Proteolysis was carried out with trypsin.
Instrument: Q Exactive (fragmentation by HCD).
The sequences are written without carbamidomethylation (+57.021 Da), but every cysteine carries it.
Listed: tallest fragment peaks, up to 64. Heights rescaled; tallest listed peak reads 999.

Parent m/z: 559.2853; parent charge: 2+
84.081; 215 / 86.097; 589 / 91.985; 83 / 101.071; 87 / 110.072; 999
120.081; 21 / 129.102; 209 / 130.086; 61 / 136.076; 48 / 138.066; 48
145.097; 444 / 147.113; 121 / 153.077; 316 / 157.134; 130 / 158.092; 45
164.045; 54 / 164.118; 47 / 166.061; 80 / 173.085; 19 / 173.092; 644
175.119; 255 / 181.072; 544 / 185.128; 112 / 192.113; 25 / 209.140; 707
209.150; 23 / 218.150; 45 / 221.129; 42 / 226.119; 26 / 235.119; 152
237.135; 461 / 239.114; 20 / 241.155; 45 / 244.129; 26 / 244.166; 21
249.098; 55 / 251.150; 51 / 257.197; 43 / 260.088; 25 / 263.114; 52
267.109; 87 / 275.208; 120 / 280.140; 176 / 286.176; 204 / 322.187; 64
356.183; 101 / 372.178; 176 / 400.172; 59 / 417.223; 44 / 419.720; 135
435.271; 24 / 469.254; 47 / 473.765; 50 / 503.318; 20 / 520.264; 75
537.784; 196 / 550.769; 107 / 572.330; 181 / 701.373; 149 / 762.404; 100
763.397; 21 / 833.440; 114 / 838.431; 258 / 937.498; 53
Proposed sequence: (carb)-HVHEHLFR [toss-up, 45%]; else something else [toss-up, 55%]
Neutral mass: 1116.556 Da
Annotation:
175.119 y1
322.187 y2
435.271 y3
572.330 y4
701.373 y5
838.431 y6
419.720 y6 2+
937.498 y7
469.254 y7 2+
181.072 b1
280.140 b2
158.092 y1-NH3
153.077 a1
550.769 parent-NH3 2+
209.140 int VH-CO
237.135 int VH
239.114 int HE-CO
249.098 int HE-H2O
251.150 int HL
267.109 int HE
86.097 L/I immonium
110.072 H immonium
120.081 F immonium